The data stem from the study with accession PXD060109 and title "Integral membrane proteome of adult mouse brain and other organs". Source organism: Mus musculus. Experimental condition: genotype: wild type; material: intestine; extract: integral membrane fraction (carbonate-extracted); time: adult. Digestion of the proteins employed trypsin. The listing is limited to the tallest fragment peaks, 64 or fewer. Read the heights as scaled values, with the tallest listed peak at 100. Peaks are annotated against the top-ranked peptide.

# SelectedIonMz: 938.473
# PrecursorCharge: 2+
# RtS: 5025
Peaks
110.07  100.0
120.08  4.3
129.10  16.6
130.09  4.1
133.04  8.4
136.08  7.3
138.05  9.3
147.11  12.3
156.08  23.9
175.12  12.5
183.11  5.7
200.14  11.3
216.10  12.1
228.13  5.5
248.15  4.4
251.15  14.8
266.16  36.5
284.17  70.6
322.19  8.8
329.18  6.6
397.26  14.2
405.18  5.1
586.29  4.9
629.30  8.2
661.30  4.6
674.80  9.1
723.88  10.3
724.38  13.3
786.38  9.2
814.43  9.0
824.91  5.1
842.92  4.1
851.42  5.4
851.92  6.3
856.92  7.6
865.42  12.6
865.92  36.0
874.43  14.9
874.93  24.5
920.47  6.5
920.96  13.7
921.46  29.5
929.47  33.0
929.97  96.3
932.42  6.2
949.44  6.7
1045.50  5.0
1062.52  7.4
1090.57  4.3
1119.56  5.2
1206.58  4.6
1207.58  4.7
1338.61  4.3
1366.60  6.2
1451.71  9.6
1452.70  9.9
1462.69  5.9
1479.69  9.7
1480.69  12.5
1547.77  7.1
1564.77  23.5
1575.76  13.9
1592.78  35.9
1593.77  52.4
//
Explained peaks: 147.11 = y(1), 284.17 = y(2), 397.26 = y(3), 814.43 = y(7), 1090.57 = y(9), 723.88 = y(12)(2+), 824.91 = y(14)(2+), 874.43 = y(15)(2+), 228.13 = b(2), 586.29 = b(5), 786.38 = b(7), 949.44 = b(8), 1062.52 = b(9), 1119.56 = b(10), 1206.58 = b(11), 1366.60 = b(12), 1479.69 = b(13), 1592.78 = b(14), 865.42 = b(15)(2+), 129.10 = y(1)-H2O, 130.09 = y(1)-NH3, 266.16 = y(2)-H2O, 865.92 = y(15)-NH3(2+), 932.42 = b(8)-NH3, 1045.50 = b(9)-NH3, 674.80 = b(12)-H2O(2+), 1462.69 = b(13)-NH3, 1575.76 = b(14)-NH3, 856.92 = b(15)-NH3(2+), 200.14 = a(2), 1338.61 = a(12), 929.47 = precursor-H2O(2+), 929.97 = precursor-NH3(2+), 251.15 = internal LH, 110.07 = immonium H, 133.04 = immonium C(cam), 136.08 = immonium Y, 724.38 = y(12)(2+) 13C, 874.93 = y(15)(2+) 13C, 1207.58 = b(11) 13C, 1480.69 = b(13) 13C, 1593.77 = b(14) 13C
Leading candidate: QVSDRAEYLGSC(cam)LLHK (almost certain, 99%)
Elemental formula: C80H130N24O26S
Monoisotopic mass: 1874.9309 Da
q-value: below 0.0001
From protein: Long-chain-fatty-acid--CoA ligase 5 (Acsl5, Q8JZR0)
Protein positions: 110-125
Organism: Mus musculus